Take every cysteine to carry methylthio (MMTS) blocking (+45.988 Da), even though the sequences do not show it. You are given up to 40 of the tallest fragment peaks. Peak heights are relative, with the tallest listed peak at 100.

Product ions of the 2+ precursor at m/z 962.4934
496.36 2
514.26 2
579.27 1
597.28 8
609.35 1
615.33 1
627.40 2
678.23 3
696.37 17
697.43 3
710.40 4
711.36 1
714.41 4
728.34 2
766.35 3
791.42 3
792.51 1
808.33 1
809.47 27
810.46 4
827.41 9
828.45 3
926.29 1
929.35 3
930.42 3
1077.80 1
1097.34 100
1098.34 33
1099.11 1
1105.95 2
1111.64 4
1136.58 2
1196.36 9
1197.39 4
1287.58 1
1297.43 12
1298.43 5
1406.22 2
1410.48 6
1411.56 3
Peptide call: ITEAVITVPAYFNDSQR
Reliability: highly likely
Runners-up: nothing close
Elemental formula: C86H134N22O28; Explained intensity: 79%; Cleavages seen: 6 of 16; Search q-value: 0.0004; Measured neutral mass: 1922.972 Da; Stretches of unproven order: I1-V5, P9-A10, F12-R17
Matched peaks: b5-H2O = 496.36 | b5 = 514.26 | b6 = 627.40 | b7-H2O = 710.40 | b7-H2O iso1 = 711.36 | y6 = 766.35 | b8-H2O = 809.47 | b8-H2O iso1 = 810.46 | b8 = 827.41 | b8 iso1 = 828.45 | y7 = 929.35 | y9 = 1097.34 | y9 iso1 = 1098.34 | y10 = 1196.36 | y10 iso1 = 1197.39 | y11 = 1297.43 | y11 iso1 = 1298.43 | y12 = 1410.48 | y12 iso1 = 1411.56

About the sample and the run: The digest was prepared with trypsin. Instrument: LTQ Orbitrap Velos. The fragment scans are low resolution (about ±0.5 m/z).